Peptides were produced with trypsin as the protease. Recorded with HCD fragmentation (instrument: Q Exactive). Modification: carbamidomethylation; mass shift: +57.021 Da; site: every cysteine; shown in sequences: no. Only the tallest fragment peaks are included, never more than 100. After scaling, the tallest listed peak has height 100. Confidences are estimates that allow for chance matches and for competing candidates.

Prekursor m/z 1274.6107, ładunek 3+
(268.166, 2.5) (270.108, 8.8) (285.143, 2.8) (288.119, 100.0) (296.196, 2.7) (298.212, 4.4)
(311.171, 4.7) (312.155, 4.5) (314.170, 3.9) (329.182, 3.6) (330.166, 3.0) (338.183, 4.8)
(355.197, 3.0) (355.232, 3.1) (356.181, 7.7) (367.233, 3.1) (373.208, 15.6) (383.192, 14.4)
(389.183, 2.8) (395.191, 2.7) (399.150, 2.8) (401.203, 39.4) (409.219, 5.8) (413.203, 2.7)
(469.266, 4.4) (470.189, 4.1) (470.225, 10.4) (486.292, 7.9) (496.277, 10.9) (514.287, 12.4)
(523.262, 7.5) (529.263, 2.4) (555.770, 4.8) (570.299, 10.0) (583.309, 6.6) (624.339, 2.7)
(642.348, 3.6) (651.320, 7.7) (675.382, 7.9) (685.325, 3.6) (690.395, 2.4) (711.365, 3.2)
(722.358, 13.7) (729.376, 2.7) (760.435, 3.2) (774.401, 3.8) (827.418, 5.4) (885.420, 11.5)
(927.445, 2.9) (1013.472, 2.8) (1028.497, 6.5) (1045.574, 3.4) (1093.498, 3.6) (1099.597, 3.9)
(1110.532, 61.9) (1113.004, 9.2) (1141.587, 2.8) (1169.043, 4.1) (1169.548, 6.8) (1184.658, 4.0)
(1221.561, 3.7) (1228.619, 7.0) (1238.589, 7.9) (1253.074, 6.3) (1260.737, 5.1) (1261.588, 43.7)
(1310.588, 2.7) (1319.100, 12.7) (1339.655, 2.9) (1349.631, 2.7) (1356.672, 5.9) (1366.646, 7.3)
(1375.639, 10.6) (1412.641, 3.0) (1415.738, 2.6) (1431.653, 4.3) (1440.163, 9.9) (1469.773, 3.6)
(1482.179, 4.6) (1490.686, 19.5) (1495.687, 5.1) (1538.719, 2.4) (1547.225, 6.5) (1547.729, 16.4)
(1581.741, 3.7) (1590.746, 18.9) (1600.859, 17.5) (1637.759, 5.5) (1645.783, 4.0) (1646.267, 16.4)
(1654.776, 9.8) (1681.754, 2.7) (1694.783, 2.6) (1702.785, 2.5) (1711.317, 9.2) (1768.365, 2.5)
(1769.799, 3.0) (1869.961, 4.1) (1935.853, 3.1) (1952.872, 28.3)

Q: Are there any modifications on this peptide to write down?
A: No modifications to list.

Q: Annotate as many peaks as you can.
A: 338.183 y_2 | 409.219 y_3 | 523.262 y_4 | 651.320 y_5 | 722.358 y_6 | 885.420 y_7 | 1013.472 y_8 | 1110.532 y_9 | 555.770 y_9++ | 1238.589 y_10 | 1366.646 y_11 | 1495.687 y_12 | 1681.754 y_14 | 1952.872 y_17 | 1169.043 y_20++ | 1261.588 y_22++ | 1319.100 y_23++ | 1375.639 y_24++ | 1440.163 y_25++ | 1490.686 y_26++ | 1547.225 y_27++ | 1590.746 y_28++ | 1654.776 y_29++ | 1711.317 y_30++ | 288.119 b_3 | 401.203 b_4 | 514.287 b_5 | 642.348 b_6 | 729.376 b_7 | 1869.961 b_17 | 1093.498 y_9-NH3 | 1221.561 y_10-NH3 | 1349.631 y_11-NH3 | 1935.853 y_17-NH3 | 1253.074 y_22-NH3++ | 1310.588 y_23-NH3++ | 1431.653 y_25-NH3++ | 1482.179 y_26-NH3++ | 1538.719 y_27-NH3++ | 1581.741 y_28-H2O++ | 1646.267 y_29-NH3++ | 270.108 b_3-H2O | 383.192 b_4-H2O | 496.277 b_5-H2O | 624.339 b_6-H2O | 711.365 b_7-H2O | 373.208 a_4 | 486.292 a_5 | 298.212 internal ALL | 311.171 internal LQS-H2O | 314.170 internal EAL | 329.182 internal LQS | 355.232 internal LLQ | 389.183 internal PQY | 1169.548 y_20++ isotope | 1547.729 y_27++ isotope

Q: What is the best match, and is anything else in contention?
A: SEALLQSLTEIDGQLRDPSSGEEQQPQYAQNAYR
Est. probability: 99%

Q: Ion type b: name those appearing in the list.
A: b3, b4, b5, b6, b7 and b17.

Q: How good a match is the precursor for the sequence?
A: A theoretical m/z of 1274.6119 puts the error at -1.0 ppm.